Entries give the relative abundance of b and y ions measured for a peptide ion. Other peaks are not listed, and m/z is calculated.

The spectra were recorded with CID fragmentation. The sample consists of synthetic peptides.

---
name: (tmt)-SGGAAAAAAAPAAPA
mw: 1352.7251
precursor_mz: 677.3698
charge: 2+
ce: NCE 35
mz: [258.145, 426.235, 497.272, 502.282, 568.309, 573.319, 639.346, 710.383, 715.394, 786.431, 857.468, 928.505, 1025.558, 1096.595, 1167.632]
intensity: [75, 429, 258, 11, 107, 21, 54, 21, 64, 107, 387, 999, 11, 140, 558]
ion: ["y3+", "y5+", "y6+", "b4+", "y7+", "b5+", "y8+", "y9+", "b7+", "b8+", "b9+", "b10+", "b11+", "b12+", "b13+"]

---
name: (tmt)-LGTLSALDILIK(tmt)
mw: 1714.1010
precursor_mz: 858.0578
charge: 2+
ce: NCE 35
mz: [343.254, 376.276, 400.276, 489.360, 501.323, 602.444, 614.407, 701.440, 715.528, 772.477, 830.555, 885.561, 943.639, 1000.588, 1014.676, 1101.708, 1113.672, 1214.792, 1226.756, 1315.840, 1339.840, 1372.861]
intensity: [110, 450, 80, 300, 220, 270, 240, 250, 809, 250, 320, 210, 230, 999, 190, 410, 300, 160, 360, 60, 270, 270]
ion: ["b1+", "y1+", "b2+", "y2+", "b3+", "y3+", "b4+", "b5+", "y4+", "b6+", "y5+", "b7+", "y6+", "b8+", "y7+", "y8+", "b9+", "y9+", "b10+", "y10+", "b11+", "y11+"]

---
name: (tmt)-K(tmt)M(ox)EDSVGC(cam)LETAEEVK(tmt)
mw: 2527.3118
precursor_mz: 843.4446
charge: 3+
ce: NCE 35
mz: [294.218, 302.697, 367.218, 376.276, 402.737, 432.257, 453.261, 475.344, 489.770, 533.286, 574.324, 582.820, 587.428, 604.387, 611.331, 654.339, 682.850, 691.346, 732.384, 733.429, 734.464, 747.888, 775.900, 804.466, 812.410, 833.414, 863.506, 897.935, 898.452, 905.514, 962.973, 971.453, 978.533, 1027.495, 1034.557, 1065.565, 1077.029, 1147.641, 1164.633, 1221.655, 1307.671, 1364.693, 1494.770, 1550.793, 1665.820]
intensity: [10, 10, 10, 340, 10, 50, 10, 260, 380, 80, 40, 80, 80, 310, 90, 30, 50, 260, 50, 509, 250, 180, 20, 420, 999, 20, 250, 20, 270, 430, 360, 30, 100, 430, 260, 20, 310, 100, 50, 30, 20, 70, 10, 120, 20]
ion: ["b1++", "y3++", "y4++", "y1+", "y5++", "b3++", "y6++", "y2+", "b4++", "b5++", "y8++", "b6++", "b1+", "y3+", "b7++", "y9++", "y10++", "b8++", "y11++", "y4+", "b2+", "b9++", "y12++", "y5+", "b10++", "y13++", "b3+", "y14++", "b12++", "y6+", "b13++", "y15++", "b4+", "b14++", "y7+", "b5+", "b15++", "y8+", "b6+", "b7+", "y9+", "y10+", "b9+", "y12+", "y13+"]

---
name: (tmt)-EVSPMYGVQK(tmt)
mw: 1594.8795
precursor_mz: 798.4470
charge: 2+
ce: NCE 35
mz: [359.213, 376.276, 458.281, 504.334, 526.294, 545.313, 569.810, 603.403, 642.366, 660.424, 773.406, 823.488, 936.470, 954.528, 993.491, 1051.581, 1092.560, 1138.613, 1220.618, 1237.681]
intensity: [490, 220, 410, 230, 30, 569, 20, 80, 20, 410, 190, 240, 220, 70, 140, 999, 200, 599, 190, 310]
ion: ["b1+", "y1+", "b2+", "y2+", "y7++", "b3+", "y8++", "y3+", "b4+", "y4+", "b5+", "y5+", "b6+", "y6+", "b7+", "y7+", "b8+", "y8+", "b9+", "y9+"]

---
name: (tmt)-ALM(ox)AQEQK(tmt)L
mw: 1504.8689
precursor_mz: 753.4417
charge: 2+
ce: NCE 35
mz: [301.207, 414.291, 473.282, 489.360, 546.800, 561.327, 603.342, 617.418, 632.364, 687.894, 746.461, 760.422, 874.520, 889.465, 945.557, 1017.524, 1092.592, 1205.676]
intensity: [377, 444, 11, 344, 22, 289, 44, 788, 166, 999, 278, 67, 366, 455, 655, 211, 255, 278]
ion: ["b1+", "b2+", "y6++", "y2+", "y7++", "b3+", "y8++", "y3+", "b4+", "b8++", "y4+", "b5+", "y5+", "b6+", "y6+", "b7+", "y7+", "y8+"]

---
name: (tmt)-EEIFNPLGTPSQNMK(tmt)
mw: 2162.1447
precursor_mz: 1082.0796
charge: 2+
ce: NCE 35
mz: [359.213, 376.276, 488.255, 507.316, 601.339, 602.831, 621.359, 651.358, 748.408, 749.418, 781.914, 836.450, 838.456, 862.451, 902.977, 933.503, 959.504, 1034.550, 1072.588, 1091.572, 1129.609, 1204.656, 1230.657, 1301.708, 1327.710, 1414.742, 1415.751, 1542.800, 1562.820, 1656.843, 1675.904, 1787.884, 1804.947]
intensity: [70, 170, 280, 70, 310, 80, 70, 10, 410, 110, 20, 90, 20, 989, 60, 999, 140, 190, 250, 290, 170, 60, 340, 919, 10, 30, 260, 40, 160, 30, 60, 60, 30]
ion: ["b1+", "y1+", "b2+", "y2+", "b3+", "y9++", "y3+", "y10++", "b4+", "y4+", "y12++", "y5+", "y13++", "b5+", "y14++", "y6+", "b6+", "y7+", "b7+", "y8+", "b8+", "y9+", "b9+", "y10+", "b10+", "b11+", "y11+", "b12+", "y12+", "b13+", "y13+", "b14+", "y14+"]

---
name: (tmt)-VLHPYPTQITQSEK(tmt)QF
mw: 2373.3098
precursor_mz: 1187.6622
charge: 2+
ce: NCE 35
mz: [442.323, 579.382, 651.403, 676.434, 768.417, 780.445, 839.498, 849.949, 867.477, 898.475, 967.004, 995.536, 1023.547, 1041.093, 1096.584, 1105.123, 1165.657, 1209.668, 1278.741, 1337.726, 1379.788, 1438.774, 1507.847, 1535.827, 1698.890, 1723.922, 1795.943, 1933.002]
intensity: [270, 579, 130, 30, 80, 40, 240, 50, 140, 160, 70, 70, 120, 180, 210, 380, 120, 90, 60, 40, 20, 30, 50, 579, 90, 80, 999, 110]
ion: ["b2+", "b3+", "y3+", "b4+", "y11++", "y4+", "b5+", "y12++", "y5+", "y13++", "y14++", "y6+", "y15++", "b14++", "y7+", "b15++", "b8+", "y8+", "b9+", "y9+", "b10+", "y10+", "b11+", "y11+", "y12+", "b13+", "y13+", "y14+"]

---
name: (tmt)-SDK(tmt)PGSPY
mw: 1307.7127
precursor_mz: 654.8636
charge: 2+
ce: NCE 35
mz: [279.134, 317.202, 366.166, 423.187, 432.229, 443.774, 472.284, 515.800, 520.240, 564.327, 789.487, 877.498, 943.561, 992.525, 1030.593]
intensity: [150, 40, 20, 10, 999, 30, 190, 609, 120, 559, 180, 669, 30, 60, 110]
ion: ["y2+", "b1+", "y3+", "y4+", "b2+", "b4++", "b5++", "b6++", "y5+", "b7++", "b3+", "y6+", "b5+", "y7+", "b6+"]

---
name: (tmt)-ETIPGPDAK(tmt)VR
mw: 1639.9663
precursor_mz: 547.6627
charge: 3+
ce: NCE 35
mz: [175.119, 274.187, 316.226, 351.745, 359.213, 409.258, 457.785, 460.260, 486.295, 534.822, 573.345, 591.364, 631.445, 641.888, 670.397, 684.400, 702.482, 727.419, 733.935, 817.509, 914.562, 939.498, 971.584, 1068.636]
intensity: [110, 10, 20, 999, 80, 20, 90, 150, 50, 380, 350, 40, 20, 110, 30, 210, 30, 90, 340, 10, 30, 230, 20, 90]
ion: ["y1+", "y2+", "y3++", "y4++", "b1+", "y5++", "y6++", "b2+", "y7++", "y8++", "b3+", "y9++", "y3+", "y10++", "b4+", "b9++", "y4+", "b5+", "b10++", "y5+", "y6+", "b7+", "y7+", "y8+"]

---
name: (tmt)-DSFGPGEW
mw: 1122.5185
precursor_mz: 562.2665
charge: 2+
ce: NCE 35
mz: [205.097, 334.140, 345.197, 432.229, 488.214, 545.235, 579.298, 636.319, 692.304, 790.393, 919.436]
intensity: [230, 20, 20, 40, 160, 190, 160, 210, 20, 50, 999]
ion: ["y1+", "y2+", "b1+", "b2+", "y4+", "y5+", "b3+", "b4+", "y6+", "b6+", "b7+"]

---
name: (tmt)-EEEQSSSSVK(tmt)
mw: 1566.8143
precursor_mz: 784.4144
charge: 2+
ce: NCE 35
mz: [359.213, 376.276, 475.344, 488.255, 562.376, 605.312, 617.298, 649.408, 736.440, 745.357, 823.472, 832.389, 919.421, 951.531, 1006.453, 1080.573, 1093.485, 1192.553, 1209.616]
intensity: [70, 589, 260, 180, 200, 30, 480, 160, 999, 509, 140, 190, 250, 180, 270, 50, 20, 170, 110]
ion: ["b1+", "y1+", "y2+", "b2+", "y3+", "y9++", "b3+", "y4+", "y5+", "b4+", "y6+", "b5+", "b6+", "y7+", "b7+", "y8+", "b8+", "b9+", "y9+"]

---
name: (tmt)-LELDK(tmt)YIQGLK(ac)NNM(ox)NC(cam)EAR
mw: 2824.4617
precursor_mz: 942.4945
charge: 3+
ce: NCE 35
mz: [268.118, 375.199, 472.297, 512.700, 535.229, 585.381, 610.868, 649.272, 654.295, 667.410, 700.408, 731.440, 746.835, 759.950, 796.308, 803.377, 816.492, 901.545, 910.351, 958.567, 1015.588, 1024.393, 1057.666, 1063.538, 1089.106, 1121.051, 1146.127, 1177.593, 1194.499, 1220.729, 1226.142, 1242.115, 1290.664, 1307.583, 1326.182, 1333.813, 1364.604, 1461.872, 1492.663, 1518.893, 1605.747, 1631.977, 1768.811, 1802.083]
intensity: [20, 70, 40, 50, 90, 10, 450, 50, 50, 360, 729, 430, 110, 240, 100, 10, 230, 380, 999, 350, 220, 300, 140, 380, 130, 70, 100, 60, 120, 100, 100, 120, 50, 20, 150, 70, 150, 20, 130, 40, 120, 20, 60, 10]
ion: ["y4++", "y3+", "b2+", "y8++", "y4+", "b3+", "b6++", "y5+", "y10++", "b7++", "b4+", "b8++", "y12++", "b9++", "y6+", "y13++", "b10++", "b11++", "y7+", "b12++", "b13++", "y8+", "b5+", "y15++", "b14++", "y16++", "b15++", "y17++", "y9+", "b6+", "b16++", "y18++", "b17++", "y10+", "b18++", "b7+", "y11+", "b8+", "y12+", "b9+", "y13+", "b10+", "y14+", "b11+"]

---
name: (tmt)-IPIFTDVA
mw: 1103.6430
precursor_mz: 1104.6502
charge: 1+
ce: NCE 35
mz: [343.254, 440.307, 552.266, 553.391, 700.460, 762.403, 801.507, 916.534, 1015.603]
intensity: [120, 20, 20, 110, 160, 320, 120, 999, 609]
ion: ["b1+", "b2+", "y5+", "b3+", "b4+", "y7+", "b5+", "b6+", "b7+"]